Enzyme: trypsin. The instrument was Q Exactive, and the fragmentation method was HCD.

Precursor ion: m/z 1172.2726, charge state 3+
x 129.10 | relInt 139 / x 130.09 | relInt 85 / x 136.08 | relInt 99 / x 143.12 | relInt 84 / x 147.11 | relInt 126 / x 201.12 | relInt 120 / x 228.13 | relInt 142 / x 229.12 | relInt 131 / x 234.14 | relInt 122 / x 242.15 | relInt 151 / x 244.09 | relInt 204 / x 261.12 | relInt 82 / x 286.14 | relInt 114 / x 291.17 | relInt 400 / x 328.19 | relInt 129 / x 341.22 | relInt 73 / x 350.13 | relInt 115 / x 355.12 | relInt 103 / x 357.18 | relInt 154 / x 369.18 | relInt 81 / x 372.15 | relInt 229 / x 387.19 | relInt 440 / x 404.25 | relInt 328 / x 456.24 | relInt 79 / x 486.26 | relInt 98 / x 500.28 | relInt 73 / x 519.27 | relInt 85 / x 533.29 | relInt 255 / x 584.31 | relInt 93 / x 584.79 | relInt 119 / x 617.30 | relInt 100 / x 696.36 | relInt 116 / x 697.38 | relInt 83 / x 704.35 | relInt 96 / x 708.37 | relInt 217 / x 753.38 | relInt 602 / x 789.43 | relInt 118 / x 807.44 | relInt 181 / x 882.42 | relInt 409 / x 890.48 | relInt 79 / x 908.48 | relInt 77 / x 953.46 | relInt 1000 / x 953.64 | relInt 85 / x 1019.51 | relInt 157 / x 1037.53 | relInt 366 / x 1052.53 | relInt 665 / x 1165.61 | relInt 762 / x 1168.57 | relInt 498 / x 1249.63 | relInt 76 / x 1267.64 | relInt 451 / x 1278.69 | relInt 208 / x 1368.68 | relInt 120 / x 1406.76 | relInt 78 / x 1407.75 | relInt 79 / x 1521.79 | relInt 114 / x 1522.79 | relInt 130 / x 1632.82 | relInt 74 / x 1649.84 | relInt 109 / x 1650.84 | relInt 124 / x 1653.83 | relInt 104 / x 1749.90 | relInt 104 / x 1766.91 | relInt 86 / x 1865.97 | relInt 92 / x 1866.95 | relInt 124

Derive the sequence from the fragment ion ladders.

Precursor at m/z 1172.2726 and 3+, hence neutral mass 3513.796 Da.

y ions read from the C-terminal end; the starting point is water plus a proton (19.018):
y1 147.11: +128.09 = K
y2 234.14: +87.03 = S
y3 291.17: +57.03 = G
y4 404.25: +113.08 = L/I
y5 533.29: +129.04 = E
y6 696.36: +163.07 = Y
y7 753.38: +57.02 = G
y8 882.42: +129.04 = E
y9 953.46: +71.04 = A
y10 1052.53: +99.07 = V
y11 1165.61: +113.08 = L/I
y12 1278.69: +113.08 = L/I
y13 1406.76: +128.07 = Q
y14 1521.79: +115.03 = D
y15 1649.84: +128.05 = Q
Delta (MH+ - last y): 1864.96 = an unresolved gap

b ions read from the N-terminal end; the starting point is a proton (1.007):
b2 242.15: +241.14 = a gap (could be L/I + Q, in either order)
b3 341.22: +99.07 = V
b 708.37: +367.15 = an unresolved gap
b 807.44: +99.07 = V
b 908.48: +101.04 = T
b 1037.53: +129.05 = E
b 1168.57: +131.04 = M
b 1267.64: +99.07 = V
b 1368.68: +101.04 = T
b 1653.83: +285.15 = a gap (could be E + R, or V + W, in either order)
b 1766.91: +113.08 = L/I
b 1865.97: +99.06 = V

So far the sequence reads {241.14}V{367.15}VTEMVT{285.15}LVQDQLLVAEGYELGSK, with masses in place of the unread parts. Mass does not tell L from I, so L stands for either.

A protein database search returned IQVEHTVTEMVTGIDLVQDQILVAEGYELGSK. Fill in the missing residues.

- IQ: calculated 241.143, observed 241.14
- EHT: calculated 367.149, observed 367.15
- GID: calculated 285.132, observed 285.15
Peptide mass: 3513.791 Da (calculated).

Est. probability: 99%
Identified fragments:
129.10 → y1-H2O
130.09 → y1-NH3
136.08 → Y immonium
147.11 → y1
201.12 → int TV
228.13 → int QV
229.12 → int VE
234.14 → y2
242.15 → b2
244.09 → int QD
286.14 → int GID
291.17 → y3
328.19 → int DLV
341.22 → b3
350.13 → int EGY
357.18 → int QVE
372.15 → int QDQ
387.19 → int TGID
404.25 → y4
456.24 → int DLVQ
519.27 → b9 2+
533.29 → y5
584.79 → b10 2+
696.36 → y6
704.35 → b13-H2O 2+
708.37 → b6
753.38 → y7
789.43 → b7-H2O
807.44 → b7
882.42 → y8
890.48 → b8-H2O
908.48 → b8
953.46 → y9
1019.51 → b9-H2O
1037.53 → b9
1052.53 → y10
1165.61 → y11
1168.57 → b10
1249.63 → b11-H2O
1267.64 → b11
1278.69 → y12
1368.68 → b12
1406.76 → y13
1407.75 → y13 isotope
1521.79 → y14
1522.79 → y14 isotope
1632.82 → y15-NH3
1649.84 → y15
1650.84 → y15 isotope
1653.83 → b15
1766.91 → b16
1865.97 → b17